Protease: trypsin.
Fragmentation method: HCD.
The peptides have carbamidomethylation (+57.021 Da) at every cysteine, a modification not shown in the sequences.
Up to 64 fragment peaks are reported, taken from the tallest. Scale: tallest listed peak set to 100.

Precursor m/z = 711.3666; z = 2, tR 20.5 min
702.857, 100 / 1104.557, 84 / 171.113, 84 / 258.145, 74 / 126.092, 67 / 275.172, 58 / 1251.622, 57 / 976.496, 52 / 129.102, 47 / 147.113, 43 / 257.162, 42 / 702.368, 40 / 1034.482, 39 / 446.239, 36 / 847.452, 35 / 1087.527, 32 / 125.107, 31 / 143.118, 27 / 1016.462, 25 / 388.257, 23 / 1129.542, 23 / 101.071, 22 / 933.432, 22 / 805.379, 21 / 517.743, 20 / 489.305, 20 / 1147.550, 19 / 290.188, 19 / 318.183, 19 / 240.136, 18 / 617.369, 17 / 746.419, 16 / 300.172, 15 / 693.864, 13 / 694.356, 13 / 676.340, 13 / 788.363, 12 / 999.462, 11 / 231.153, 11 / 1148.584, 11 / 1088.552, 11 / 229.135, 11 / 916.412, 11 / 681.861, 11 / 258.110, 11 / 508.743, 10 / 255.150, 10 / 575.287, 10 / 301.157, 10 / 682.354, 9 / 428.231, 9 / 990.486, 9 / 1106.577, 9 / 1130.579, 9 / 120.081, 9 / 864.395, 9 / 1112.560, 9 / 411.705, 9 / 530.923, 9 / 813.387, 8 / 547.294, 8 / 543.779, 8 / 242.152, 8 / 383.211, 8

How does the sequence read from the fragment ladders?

In neutral form, the 2+ precursor at m/z 711.3666 has a mass of 1420.719 Da.

y ladder, starting at 19.018 for water plus a proton, read from the C-terminus:
y1 147.113: +128.095 = K
y2 275.172: +128.059 = Q
y3 388.257: +113.085 = L/I
y4 489.305: +101.048 = T
y5 617.369: +128.064 = Q
y7 847.452: +230.083 = a gap (could be E + T, in either order)
y8 976.496: +129.044 = E
y9 1104.557: +128.061 = Q
y10 1251.622: +147.065 = F
Last y ion to MH+: 170.10 = a gap (could be A + V, or G + L/I, in either order)

Starting from a proton (1.007), the b series reads from the N-terminus:
b? 171.113: +170.106 = a gap (could be A + V, or G + L/I, in either order)
b? 318.183: +147.070 = F
b? 446.239: +128.056 = Q
b? 575.287: +129.048 = E
b? 805.379: +230.092 = a gap (could be E + T, or M + V, in either order)
b? 933.432: +128.053 = Q
b? 1034.482: +101.050 = T
From the last b ion to the whole peptide (MH+, less water): 369.23 = an unassigned stretch

Sequence with mass gaps: <gap 170.106>FQE<gap 230.092>QTLQK. Leu and Ile weigh the same, so both are written L.

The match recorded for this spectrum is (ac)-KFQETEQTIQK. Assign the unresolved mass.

Gap 170.106 -> (ac)-K (170.106)
Gap 230.092 -> TE (230.090)
Its calculated mass is 1420.720 Da, and the precursor gives 1420.719.

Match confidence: secure, 99%
Identified fragments: y1 = 147.113 | y2 = 275.172 | y3 = 388.257 | y4 = 489.305 | y5 = 617.369 | y7 = 847.452 | y8 = 976.496 | y9 = 1104.557 | y10 = 1251.622 | b1 = 171.113 | b2 = 318.183 | b3 = 446.239 | b4 = 575.287 | b6 = 805.379 | b7 = 933.432 | b8 = 1034.482 | b8^2 = 517.743 | y1-H2O = 129.102 | y2-H2O = 257.162 | y2-NH3 = 258.145 | y9-NH3 = 1087.527 | y9-H2O^2 = 543.779 | b2-H2O = 300.172 | b2-NH3 = 301.157 | b3-H2O = 428.231 | b7-NH3 = 916.412 | b8-H2O = 1016.462 | b8-H2O^2 = 508.743 | b9-H2O = 1129.542 | a1 = 143.118 | a2 = 290.188 | prec-H2O^2 = 702.368 | prec-NH3^2 = 702.857 | int. IQ = 242.152 | int. QE = 258.110 | imm. Q = 101.071 | imm. F = 120.081